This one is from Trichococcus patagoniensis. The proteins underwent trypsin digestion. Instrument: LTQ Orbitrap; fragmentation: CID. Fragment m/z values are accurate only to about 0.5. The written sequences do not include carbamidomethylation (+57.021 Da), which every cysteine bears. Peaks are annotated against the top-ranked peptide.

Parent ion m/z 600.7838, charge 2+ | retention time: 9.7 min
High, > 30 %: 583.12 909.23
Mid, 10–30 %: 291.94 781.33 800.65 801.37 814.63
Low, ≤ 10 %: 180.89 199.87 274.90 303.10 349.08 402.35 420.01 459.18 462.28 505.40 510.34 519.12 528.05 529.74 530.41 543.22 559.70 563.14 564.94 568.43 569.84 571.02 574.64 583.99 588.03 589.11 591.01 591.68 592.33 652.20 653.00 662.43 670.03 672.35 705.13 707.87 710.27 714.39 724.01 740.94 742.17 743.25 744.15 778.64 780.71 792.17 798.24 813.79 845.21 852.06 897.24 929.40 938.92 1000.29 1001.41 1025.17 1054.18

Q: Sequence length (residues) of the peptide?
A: The peptide has 11 residues.

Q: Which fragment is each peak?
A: {"y9": 909.23, "b2": 291.94, "y7": 781.33, "prec-H2O++": 591.68, "y10++": 519.12, "y6": 710.27, "b2-NH3": 274.90, "b4": 420.01, "b3": 349.08, "b10": 1054.18, "y4": 462.28}

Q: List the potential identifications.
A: YQGAAM[Oxidation]TTVDK - high